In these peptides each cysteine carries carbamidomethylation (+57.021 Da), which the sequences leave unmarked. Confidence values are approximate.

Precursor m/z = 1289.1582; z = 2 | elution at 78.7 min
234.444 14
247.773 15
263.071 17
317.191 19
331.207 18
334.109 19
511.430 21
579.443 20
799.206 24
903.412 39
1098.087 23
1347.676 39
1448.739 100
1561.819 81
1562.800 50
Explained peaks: y3 317.191, y12 1347.676, y13 1448.739, y14 1561.819, b2 263.071, b3 334.109, b8 903.412
ID: DM[Oxidation]ALEDVLIITGELDENLFLAAR
Confidence: good, 90%
Mods: oxidation on M2
Molecular formula: C113H185N27O39S
Calculated monoisotopic mass: 2576.3044 Da
Precursor mass error: -1.0 ppm
Explained intensity: 63%
Residues whose order the peaks leave open: D1-M2, L4-L8, G12-L20, A21-R23

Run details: Conditions of this sample: method: data-dependent acquisition. The peptides result from digestion with trypsin. Ions fragmented via HCD.